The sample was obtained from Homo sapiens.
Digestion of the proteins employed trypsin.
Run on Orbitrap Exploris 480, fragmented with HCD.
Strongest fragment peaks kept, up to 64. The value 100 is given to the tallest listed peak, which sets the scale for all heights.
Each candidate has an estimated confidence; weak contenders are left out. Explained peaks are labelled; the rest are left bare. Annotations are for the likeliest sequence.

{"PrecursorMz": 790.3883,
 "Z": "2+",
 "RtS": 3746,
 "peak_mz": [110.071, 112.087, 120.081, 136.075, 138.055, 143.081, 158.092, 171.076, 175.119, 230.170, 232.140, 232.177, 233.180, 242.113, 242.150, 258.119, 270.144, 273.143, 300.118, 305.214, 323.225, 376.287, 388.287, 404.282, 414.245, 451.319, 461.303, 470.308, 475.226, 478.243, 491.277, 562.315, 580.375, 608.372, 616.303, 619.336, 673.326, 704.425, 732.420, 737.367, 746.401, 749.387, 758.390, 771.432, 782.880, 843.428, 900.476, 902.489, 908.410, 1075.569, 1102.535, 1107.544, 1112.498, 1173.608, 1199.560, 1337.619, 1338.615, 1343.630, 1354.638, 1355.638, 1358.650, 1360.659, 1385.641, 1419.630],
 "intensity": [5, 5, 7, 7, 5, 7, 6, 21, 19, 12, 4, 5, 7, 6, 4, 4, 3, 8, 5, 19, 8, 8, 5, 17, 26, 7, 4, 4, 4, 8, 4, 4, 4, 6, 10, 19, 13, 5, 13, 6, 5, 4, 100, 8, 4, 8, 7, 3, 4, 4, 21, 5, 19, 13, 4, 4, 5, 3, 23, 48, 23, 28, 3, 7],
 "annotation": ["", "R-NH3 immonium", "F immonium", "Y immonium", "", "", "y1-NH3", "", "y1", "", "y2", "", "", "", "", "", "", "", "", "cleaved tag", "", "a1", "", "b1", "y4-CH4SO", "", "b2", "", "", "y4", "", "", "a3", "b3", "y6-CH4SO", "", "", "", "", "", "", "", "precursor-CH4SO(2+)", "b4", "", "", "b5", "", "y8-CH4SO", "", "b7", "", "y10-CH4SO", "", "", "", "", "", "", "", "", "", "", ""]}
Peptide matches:
  [TMTpro]-VGFYESDVM[Oxidation]GR, probability 0.99
Molecular formula: C63[13C]7H107N15[15N]2O22S
Precursor error: -3.3 ppm
Bond coverage: 8 of 10
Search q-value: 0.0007
From protein: Alpha-2-macroglobulin (A2M, P01023)
Residues: 705-715
Protein's organism: Homo sapiens